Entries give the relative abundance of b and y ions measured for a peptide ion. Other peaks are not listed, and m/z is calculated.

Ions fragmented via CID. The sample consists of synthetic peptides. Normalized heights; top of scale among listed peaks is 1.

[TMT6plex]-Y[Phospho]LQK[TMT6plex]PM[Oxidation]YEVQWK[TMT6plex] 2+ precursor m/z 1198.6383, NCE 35
376.276/0.10 = y1
473.200/0.10 = b1
562.355/0.20 = y2
586.284/0.04 = b2
690.414/0.15 = y3
714.343/0.14 = b3
789.482/0.21 = y4
804.401/0.03 = b8^2
841.971/0.05 = y9^2
853.935/0.01 = b9^2
906.000/0.02 = y10^2
917.964/0.06 = b10^2
918.525/0.09 = y5
962.542/0.09 = y11^2
1011.004/0.38 = b11^2
1071.600/1.00 = b4
1081.588/0.09 = y6
1168.653/0.11 = b5
1228.623/0.02 = y7
1315.689/0.03 = b6
1325.676/0.60 = y8
1478.752/0.03 = b7
1607.794/0.08 = b8
1682.934/0.05 = y9
1706.863/0.07 = b9
1810.993/0.03 = y10
1834.922/0.07 = b10
1924.077/0.05 = y11

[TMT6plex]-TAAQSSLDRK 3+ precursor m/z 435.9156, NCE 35
147.113/0.03 = y1
152.111/0.05 = y2^2
209.624/0.01 = y3^2
266.166/0.11 = y4^2
303.214/0.49 = y2
309.682/0.20 = y5^2
331.218/0.09 = b1
353.198/0.39 = y6^2
402.255/0.41 = b2
417.227/0.28 = y7^2
418.241/1.00 = y3
452.746/0.03 = y8^2
473.292/0.84 = b3
488.265/0.09 = y9^2
531.325/0.59 = y4
580.317/0.23 = b9^2
601.351/0.45 = b4
618.357/0.35 = y5
688.383/0.17 = b5
705.389/0.42 = y6
775.415/0.07 = b6

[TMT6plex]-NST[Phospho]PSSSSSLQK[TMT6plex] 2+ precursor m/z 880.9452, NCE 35
344.213/0.04 = b1
376.276/0.06 = y1
431.245/0.02 = b2
504.334/0.03 = y2
612.259/0.08 = b3
617.418/0.02 = y3
704.450/0.03 = y4
791.482/0.04 = y5
796.344/0.02 = b5
965.547/0.06 = y7
1149.631/1.00 = y9
1385.615/0.02 = b11

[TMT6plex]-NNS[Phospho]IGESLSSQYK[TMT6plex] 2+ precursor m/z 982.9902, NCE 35
344.213/0.11 = b1
376.276/0.33 = y1
458.256/0.16 = b2
539.339/0.19 = y2
625.254/0.01 = b3
667.398/0.10 = y3
738.339/0.02 = b4
754.430/0.33 = y4
795.360/0.50 = b5
811.387/0.02 = y12^2
841.462/0.37 = y5
924.403/1.00 = b6
954.546/0.17 = y6
1011.435/0.04 = b7
1041.578/0.60 = y7
1124.519/0.02 = b8
1170.620/0.14 = y8
1211.551/0.03 = b9
1227.642/0.57 = y9
1298.583/0.01 = b10
1340.726/0.37 = y10
1426.641/0.03 = b11
1507.724/0.03 = y11
1589.705/0.10 = b12
1621.767/0.04 = y12

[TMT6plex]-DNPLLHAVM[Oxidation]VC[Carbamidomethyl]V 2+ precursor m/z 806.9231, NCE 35
278.117/0.05 = y2
345.197/0.10 = b1
377.185/0.03 = y3
459.240/0.06 = b2
460.264/0.16 = b6^2
495.782/0.17 = b7^2
524.221/0.06 = y4
545.316/0.31 = b8^2
577.807/0.04 = y10^2
618.834/1.00 = b9^2
623.289/0.05 = y5
634.828/0.01 = y11^2
668.368/0.69 = b10^2
669.377/0.18 = b4
694.326/0.05 = y6
748.384/0.45 = b11^2
782.461/0.45 = b5
831.385/0.20 = y7
919.520/0.29 = b6
944.469/0.06 = y8
990.557/0.23 = b7
1089.625/0.30 = b8
1154.606/0.04 = y10
1236.661/0.03 = b9
1268.649/0.08 = y11
1335.729/0.03 = b10

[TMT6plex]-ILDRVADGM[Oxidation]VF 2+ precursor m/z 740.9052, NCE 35
343.254/0.04 = b1
506.803/1.00 = b7^2
571.365/0.24 = b3
608.831/0.16 = b9^2
658.366/0.28 = b10^2
910.445/0.16 = y8
1012.599/0.08 = b7
1138.556/0.04 = y10

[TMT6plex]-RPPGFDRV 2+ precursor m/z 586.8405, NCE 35
274.187/0.15 = y2
345.682/0.12 = y6^2
386.271/0.22 = b1
450.250/0.14 = b6^2
528.301/1.00 = b7^2
536.283/0.21 = y4
593.304/0.01 = y5
787.410/0.43 = y7
899.494/0.37 = b6